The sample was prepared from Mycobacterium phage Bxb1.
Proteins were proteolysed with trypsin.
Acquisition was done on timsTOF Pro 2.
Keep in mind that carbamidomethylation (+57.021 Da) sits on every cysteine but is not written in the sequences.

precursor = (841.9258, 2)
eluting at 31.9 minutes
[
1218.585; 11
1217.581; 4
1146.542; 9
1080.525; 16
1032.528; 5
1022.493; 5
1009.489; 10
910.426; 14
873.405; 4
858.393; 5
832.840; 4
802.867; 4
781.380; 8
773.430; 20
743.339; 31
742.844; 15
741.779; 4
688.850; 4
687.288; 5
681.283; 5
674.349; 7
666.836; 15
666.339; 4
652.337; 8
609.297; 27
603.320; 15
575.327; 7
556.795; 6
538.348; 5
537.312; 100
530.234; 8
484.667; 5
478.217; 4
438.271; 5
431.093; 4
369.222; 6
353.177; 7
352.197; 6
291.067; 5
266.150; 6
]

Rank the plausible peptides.
  (pyro)-QQIIHAVEEDPAPPR: confident

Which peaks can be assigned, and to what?
537.31 y5, 609.30 y11 2+, 773.43 b7, 1080.53 y10, 603.32 b5, 910.43 y8, 1009.49 y9, 1146.54 b10, 781.38 y7, 652.34 y6, 674.35 b6, 353.18 b3, 575.33 a5, 266.15 internal PAP, 369.22 y3, 352.20 y3-NH3, 1217.58 y11

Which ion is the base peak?
m/z 537.312 is labelled y5, which refers to the last 5 residues (PAPPR), charge 1+.